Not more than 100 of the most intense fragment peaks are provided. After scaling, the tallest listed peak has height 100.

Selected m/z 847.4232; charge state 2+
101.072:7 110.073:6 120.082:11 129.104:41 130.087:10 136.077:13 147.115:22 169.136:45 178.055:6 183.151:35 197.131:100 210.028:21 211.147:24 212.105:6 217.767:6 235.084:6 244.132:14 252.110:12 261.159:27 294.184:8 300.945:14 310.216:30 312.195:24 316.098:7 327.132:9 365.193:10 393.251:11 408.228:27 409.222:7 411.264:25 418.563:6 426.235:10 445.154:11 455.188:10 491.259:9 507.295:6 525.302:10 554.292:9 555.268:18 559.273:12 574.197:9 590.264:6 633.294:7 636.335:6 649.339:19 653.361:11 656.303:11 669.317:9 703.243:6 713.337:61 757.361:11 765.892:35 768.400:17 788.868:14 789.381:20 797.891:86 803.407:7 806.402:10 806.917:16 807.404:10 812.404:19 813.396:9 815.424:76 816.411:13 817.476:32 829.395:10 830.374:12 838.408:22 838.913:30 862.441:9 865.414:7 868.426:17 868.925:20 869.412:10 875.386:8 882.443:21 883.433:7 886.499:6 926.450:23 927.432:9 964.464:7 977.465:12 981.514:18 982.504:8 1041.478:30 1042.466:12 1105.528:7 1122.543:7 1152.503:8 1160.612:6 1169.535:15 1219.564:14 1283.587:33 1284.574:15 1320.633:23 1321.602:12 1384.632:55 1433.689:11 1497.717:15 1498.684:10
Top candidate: VPITNQDNVGTM(+15.99)FNK [firm, 99%]
Modifications: oxidation on M12; Calculated mass: 1692.8141 Da; Mass error: +10.5 ppm; Cleavages seen: 13 of 14; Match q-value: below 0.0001; Organism: Leuconostoc gelidum; Observed mass: 1692.832 Da; Residues whose order the peaks leave open: G10-T11
Peak labels: 147.115 -> y1 | 261.159 -> y2 | 408.228 -> y3 | 555.268 -> y4 | 713.337 -> y6 | 812.404 -> y7 | 926.450 -> y8 | 1041.478 -> y9 | 1169.535 -> y10 | 1283.587 -> y11 | 1384.632 -> y12 | 1497.717 -> y13 | 797.891 -> y14++ | 197.131 -> b2 | 310.216 -> b3 | 411.264 -> b4 | 768.400 -> b7 | 882.443 -> b8 | 981.514 -> b9 | 1433.689 -> b13 | 129.104 -> y1-H2O | 130.087 -> y1-NH3 | 244.132 -> y2-NH3 | 649.339 -> y6-CH4SO | 1152.503 -> y10-NH3 | 633.294 -> y11-H2O++ | 1320.633 -> y12-CH4SO | 765.892 -> y14-CH4SO++ | 789.381 -> y14-NH3++ | 393.251 -> b4-H2O | 507.295 -> b5-H2O | 636.335 -> b6-NH3 | 865.414 -> b8-NH3 | 169.136 -> a2 | 815.424 -> p-CH4SO++ | 838.913 -> p-NH3++ | 183.151 -> internal PI-CO | 211.147 -> internal PI | 294.184 -> internal PIT-H2O | 312.195 -> internal PIT | 101.072 -> imm Q | 120.082 -> imm F

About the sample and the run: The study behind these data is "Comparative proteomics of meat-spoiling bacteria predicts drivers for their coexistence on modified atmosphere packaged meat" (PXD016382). Sample conditions: material: bacterial cells; medium: meat simulation medium; time: exponential growth phase. The sample was digested using trypsin. The instrument was Q Exactive HF-X, and the fragmentation method was HCD.